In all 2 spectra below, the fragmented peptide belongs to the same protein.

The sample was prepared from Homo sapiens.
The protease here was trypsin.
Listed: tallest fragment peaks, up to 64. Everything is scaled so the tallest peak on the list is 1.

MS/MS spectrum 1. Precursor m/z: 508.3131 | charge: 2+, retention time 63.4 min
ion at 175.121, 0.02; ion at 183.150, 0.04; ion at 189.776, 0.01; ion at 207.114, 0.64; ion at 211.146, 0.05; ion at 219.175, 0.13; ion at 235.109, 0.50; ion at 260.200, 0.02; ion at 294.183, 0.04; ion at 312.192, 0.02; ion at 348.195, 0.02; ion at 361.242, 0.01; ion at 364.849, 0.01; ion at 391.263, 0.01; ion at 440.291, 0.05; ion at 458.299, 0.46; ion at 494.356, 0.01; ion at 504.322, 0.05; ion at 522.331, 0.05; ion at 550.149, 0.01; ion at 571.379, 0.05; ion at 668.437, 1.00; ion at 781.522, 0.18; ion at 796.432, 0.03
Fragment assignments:
| m/z | ion |
|---|---|
| 183.150 | internal LP-CO |
| 207.114 | a2 |
| 211.146 | internal LP |
| 235.109 | b2 |
| 260.200 | y2 |
| 294.183 | internal LPT-H2O |
| 312.192 | internal LPT |
| 348.195 | b3 |
| 361.242 | y3 |
| 391.263 | y7++ |
| 440.291 | y4-H2O |
| 458.299 | y4 |
| 522.331 | internal PLPTI |
| 571.379 | y5 |
| 668.437 | y6 |
| 781.522 | y7 |
Peptide: SFLPLPTIK (near certain, 99%)

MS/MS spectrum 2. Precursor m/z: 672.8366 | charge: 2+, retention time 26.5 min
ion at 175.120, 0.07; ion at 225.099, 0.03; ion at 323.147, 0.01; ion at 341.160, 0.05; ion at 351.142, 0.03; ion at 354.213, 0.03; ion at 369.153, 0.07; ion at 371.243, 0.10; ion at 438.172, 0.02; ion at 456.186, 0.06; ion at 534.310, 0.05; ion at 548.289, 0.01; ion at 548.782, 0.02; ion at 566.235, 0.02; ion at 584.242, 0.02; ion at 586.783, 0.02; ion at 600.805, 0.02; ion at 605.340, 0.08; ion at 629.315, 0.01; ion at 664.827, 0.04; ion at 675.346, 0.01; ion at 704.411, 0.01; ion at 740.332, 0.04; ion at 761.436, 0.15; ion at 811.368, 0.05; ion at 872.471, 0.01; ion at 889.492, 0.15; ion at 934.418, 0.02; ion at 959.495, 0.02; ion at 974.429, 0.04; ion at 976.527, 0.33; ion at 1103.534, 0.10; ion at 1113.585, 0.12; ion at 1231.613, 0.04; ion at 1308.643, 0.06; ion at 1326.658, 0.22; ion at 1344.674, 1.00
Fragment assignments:
| m/z | ion |
|---|---|
| 175.120 | y1 |
| 225.099 | internal SH |
| 341.160 | a4 |
| 351.142 | b4-H2O |
| 354.213 | y3-NH3 |
| 369.153 | b4 |
| 371.243 | y3 |
| 438.172 | b5-H2O |
| 456.186 | b5 |
| 534.310 | y4 |
| 548.289 | y10-H2O++ |
| 548.782 | y10-NH3++ |
| 566.235 | b6-H2O |
| 584.242 | b6 |
| 600.805 | y11++ |
| 605.340 | y5 |
| 629.315 | y12++ |
| 704.411 | y6 |
| 740.332 | b8 |
| 761.436 | y7 |
| 811.368 | b9 |
| 872.471 | y8-NH3 |
| 889.492 | y8 |
| 959.495 | y9-NH3 |
| 974.429 | b10 |
| 976.527 | y9 |
| 1113.585 | y10 |
| 1344.674 | prec |
Peptide: SGSHSQGVAYPVR (near certain, 99%)

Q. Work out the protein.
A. Basement membrane-specific heparan sulfate proteoglycan core protein (HSPG2, P98160).